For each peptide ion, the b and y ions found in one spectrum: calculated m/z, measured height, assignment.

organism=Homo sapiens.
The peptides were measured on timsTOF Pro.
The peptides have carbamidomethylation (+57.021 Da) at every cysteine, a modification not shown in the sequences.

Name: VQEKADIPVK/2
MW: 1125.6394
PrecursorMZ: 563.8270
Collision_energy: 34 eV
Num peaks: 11
343.234 100 y3
357.177 79 b3
456.318 78 y4
485.272 83 b4
556.309 57 b5
642.382 95 y6
671.336 37 b6
770.477 40 y7
784.420 75 b7
899.520 27 y8
980.541 78 b9

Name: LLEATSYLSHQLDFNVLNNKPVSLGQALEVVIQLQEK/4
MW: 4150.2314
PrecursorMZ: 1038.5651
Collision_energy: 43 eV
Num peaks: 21
379.724 59 y6^2
404.214 46 y3
517.298 36 y4
558.290 41 b10^2
635.374 58 y11^2
645.357 56 y5
758.441 29 y6
857.509 100 y7
916.465 62 b16^2
956.578 21 y8
1030.028 65 b18^2
1085.620 48 y9
1087.050 49 b19^2
1151.097 64 b20^2
1198.704 62 y10
1249.158 15 b22^2
1340.755 46 y24^2
1356.716 27 b12
1441.756 61 b26^2
1471.743 15 b13
1477.275 17 b27^2

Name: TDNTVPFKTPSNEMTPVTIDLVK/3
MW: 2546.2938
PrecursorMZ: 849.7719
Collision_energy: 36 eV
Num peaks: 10
331.125 100 b3
432.173 63 b4
474.292 36 y4
531.241 68 b5
688.424 62 y6
884.545 46 y8
985.593 38 y9
1009.037 53 y18^2
1223.630 8 y22^2
1431.675 8 b13

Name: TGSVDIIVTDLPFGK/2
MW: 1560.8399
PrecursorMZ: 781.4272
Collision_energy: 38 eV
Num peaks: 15
246.108 61 b3
448.255 56 y4
460.204 77 b5
561.340 38 y5
573.288 100 b6
676.366 47 y6
686.372 65 b7
777.414 56 y7
785.440 44 b8
876.483 53 y8
989.567 68 y9
1102.651 22 y10
1114.599 7 b11
1217.678 58 y11
1316.746 36 y12

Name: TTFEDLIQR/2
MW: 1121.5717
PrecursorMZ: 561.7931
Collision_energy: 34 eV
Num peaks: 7
303.178 66 y2
416.262 29 y3
529.346 85 y4
644.373 100 y5
773.415 76 y6
920.484 73 y7
1021.531 34 y8

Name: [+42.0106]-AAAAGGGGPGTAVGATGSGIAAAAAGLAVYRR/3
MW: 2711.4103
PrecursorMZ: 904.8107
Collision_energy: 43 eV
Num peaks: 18
256.129 63 b3
327.166 50 b4
384.188 53 b5
498.231 74 b7
555.252 12 b8
752.423 62 y16^2
802.947 52 y17^2
810.374 44 b11
866.976 69 y19^2
916.510 28 y20^2
952.029 100 y21^2
1031.064 7 y23^2
1079.590 63 y24^2
1108.101 77 y25^2
1118.643 14 y11
1165.122 81 y27^2
1193.633 75 y28^2
1264.670 52 y30^2

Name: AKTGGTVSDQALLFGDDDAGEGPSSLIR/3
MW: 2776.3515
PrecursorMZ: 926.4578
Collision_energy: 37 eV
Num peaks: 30
401.287 34 y3
473.235 85 b10^2
488.319 45 y4
508.754 87 b11^2
565.296 82 b12^2
621.838 100 b13^2
695.372 42 b14^2
702.378 18 b8
729.425 57 y7
768.352 47 y15^2
781.396 29 b16^2
817.405 17 b9
858.468 44 y8
881.436 78 y17^2
896.423 49 b18^2
915.489 52 y9
931.942 94 b19^2
945.464 41 b10
986.527 34 y10
1016.501 49 b11
1024.974 85 b21^2
1053.485 74 b22^2
1101.553 50 y11
1102.011 56 b23^2
1145.527 30 b24^2
1216.580 18 y12
1242.669 54 b13
1245.585 66 b26^2
1388.629 67 y14
1648.781 31 y16

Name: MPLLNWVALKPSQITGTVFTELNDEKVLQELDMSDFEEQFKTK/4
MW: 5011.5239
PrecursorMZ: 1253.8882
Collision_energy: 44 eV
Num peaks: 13
342.185 66 b3
455.269 59 b4
569.312 91 b5
651.382 69 y5
755.391 100 b6
780.425 65 y6
854.459 48 b7
925.496 48 b8
937.927 92 y15^2
1038.580 27 b9
1166.675 41 b10
1258.595 25 y10
1408.171 60 y23^2